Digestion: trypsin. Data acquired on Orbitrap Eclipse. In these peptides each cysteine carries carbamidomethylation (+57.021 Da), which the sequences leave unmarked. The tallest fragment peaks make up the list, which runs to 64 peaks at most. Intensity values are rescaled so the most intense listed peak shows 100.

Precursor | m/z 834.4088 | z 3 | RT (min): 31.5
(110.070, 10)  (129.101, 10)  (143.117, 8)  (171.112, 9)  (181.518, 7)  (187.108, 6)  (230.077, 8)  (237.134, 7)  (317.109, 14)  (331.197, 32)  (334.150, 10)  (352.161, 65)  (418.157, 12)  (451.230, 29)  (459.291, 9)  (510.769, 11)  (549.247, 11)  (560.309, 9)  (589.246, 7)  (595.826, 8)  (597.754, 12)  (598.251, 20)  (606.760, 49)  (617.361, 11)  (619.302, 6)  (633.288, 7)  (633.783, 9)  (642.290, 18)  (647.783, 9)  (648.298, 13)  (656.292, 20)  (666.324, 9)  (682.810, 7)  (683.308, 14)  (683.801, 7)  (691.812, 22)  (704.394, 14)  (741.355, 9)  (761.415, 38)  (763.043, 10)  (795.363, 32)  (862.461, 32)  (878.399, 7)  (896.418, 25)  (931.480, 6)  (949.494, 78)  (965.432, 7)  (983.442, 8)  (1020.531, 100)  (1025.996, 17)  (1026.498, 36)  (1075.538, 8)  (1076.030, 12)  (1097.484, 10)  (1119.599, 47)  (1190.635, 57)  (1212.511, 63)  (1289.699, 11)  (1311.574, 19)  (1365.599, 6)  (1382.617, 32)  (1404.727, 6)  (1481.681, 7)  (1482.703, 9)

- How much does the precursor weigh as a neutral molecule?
  Computed: 2500.205 Da. Method: (m/z − 1.00728) × 3.

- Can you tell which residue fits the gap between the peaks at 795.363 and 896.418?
  Measured gap 101.055 versus residue mass 101.048: a match to threonine (T).

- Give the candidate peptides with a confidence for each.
  DVHVGSAETSNDVAVASTGSGTKPSK
Conf.: 0.99

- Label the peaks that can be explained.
  imm H = 110.070 | y1-H2O = 129.101 | internal-VA-CO = 143.117 | internal-VA = 171.112 | a2 = 187.108 | internal-ND = 230.077 | internal-VH = 237.134 | internal-SND = 317.109 | y3 = 331.197 | b3-H2O = 334.150 | b3 = 352.161 | internal-TSND = 418.157 | b4 = 451.230 | y4 = 459.291 | y11++ = 510.769 | b11++ = 549.247 | y13++ = 595.826 | b12-H2O++ = 597.754 | b12-NH3++ = 598.251 | b12++ = 606.760 | y6 = 617.361 | b13-NH3++ = 647.783 | b13++ = 656.292 | b7 = 666.324 | b14-H2O++ = 682.810 | b14++ = 691.812 | y7 = 704.394 | y8 = 761.415 | y24+++ = 763.043 | b8 = 795.363 | y9 = 862.461 | b9-H2O = 878.399 | b9 = 896.418 | y10-H2O = 931.480 | y10 = 949.494 | b10-H2O = 965.432 | b10 = 983.442 | y11 = 1020.531 | y22++ = 1025.996 | y22++ isotope = 1026.498 | y23++ = 1075.538 | b11 = 1097.484 | y12 = 1119.599 | y13 = 1190.635 | b12 = 1212.511 | y14 = 1289.699 | b13 = 1311.574 | b14-NH3 = 1365.599 | b14 = 1382.617 | y15 = 1404.727 | b15 = 1481.681